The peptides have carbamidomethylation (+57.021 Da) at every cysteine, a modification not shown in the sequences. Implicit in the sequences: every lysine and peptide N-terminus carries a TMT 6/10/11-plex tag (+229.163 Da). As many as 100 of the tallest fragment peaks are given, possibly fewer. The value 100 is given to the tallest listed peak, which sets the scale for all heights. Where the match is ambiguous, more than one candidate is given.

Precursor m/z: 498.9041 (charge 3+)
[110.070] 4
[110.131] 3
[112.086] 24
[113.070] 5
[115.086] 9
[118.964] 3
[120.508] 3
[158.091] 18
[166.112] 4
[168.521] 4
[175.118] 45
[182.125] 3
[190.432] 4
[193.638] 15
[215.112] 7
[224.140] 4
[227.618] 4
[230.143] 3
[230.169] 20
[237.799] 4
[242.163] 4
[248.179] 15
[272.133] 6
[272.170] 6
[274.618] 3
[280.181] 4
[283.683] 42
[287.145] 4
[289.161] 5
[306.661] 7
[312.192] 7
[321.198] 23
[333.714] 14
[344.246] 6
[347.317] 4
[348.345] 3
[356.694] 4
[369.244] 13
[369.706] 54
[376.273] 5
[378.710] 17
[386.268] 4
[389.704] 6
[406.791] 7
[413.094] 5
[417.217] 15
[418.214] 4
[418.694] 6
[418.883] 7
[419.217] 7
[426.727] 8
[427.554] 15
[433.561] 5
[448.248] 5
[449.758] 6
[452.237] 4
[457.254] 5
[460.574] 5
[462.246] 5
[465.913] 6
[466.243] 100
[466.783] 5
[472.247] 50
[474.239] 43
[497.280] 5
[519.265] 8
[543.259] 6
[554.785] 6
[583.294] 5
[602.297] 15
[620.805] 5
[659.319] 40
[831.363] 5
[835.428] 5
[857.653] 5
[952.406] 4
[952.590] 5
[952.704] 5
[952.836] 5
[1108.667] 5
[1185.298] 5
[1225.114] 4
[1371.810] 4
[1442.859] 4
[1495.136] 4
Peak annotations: y1 +R 175.118, y3 +GG 289.161, y5 +GA 417.217, y6 +G 474.239, y8 +GA 602.297, y9 +G 659.319, y11 +GD 831.363, b1 +R 386.268, b1(2+) 193.638, b2(2+) +P 242.163, b5(2+) +T[+79.9663]GD 418.694, y1-NH3 158.091, y2-NH3 215.112, y3-NH3 272.133, b3-H3PO4(2+) 283.683, b4-H3PO4(2+) 312.192, b5-H3PO4(2+) 369.706, b7-H3PO4(2+) 426.727, b8-H3PO4(2+) 462.246, b10-H3PO4(2+) 519.265, b11-H3PO4(2+) 554.785, b12-H3PO4(2+) 583.294, p-H3PO4(3+) 466.243, imm R-NH3 112.086, tag ion 230.169
Match: RPT[+79.9663]GDGGAGGAGGR, probability 0.99
PTMs: phosphorylation on T3
Calculated monoisotopic mass: 1493.6939 Da
Error: -2.3 ppm
Backbone bonds with an ion: 9 of 13
From protein: Inositol polyphosphate-related phosphatase domain-containing protein (CHLRE_11g467546v5, A0A2K3D791)
Taxon: Chlamydomonas reinhardtii
Observed mass: 1493.690 Da
Order taken from the database: G4-D5, G7-A8, G10-A11

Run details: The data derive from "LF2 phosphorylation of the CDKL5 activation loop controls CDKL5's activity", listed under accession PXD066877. Sample origin: Chlamydomonas reinhardtii. Recorded for this sample: method: TMT 6-plex, Q Exactive Plus. Digestion enzyme: trypsin. Fragmentation = HCD.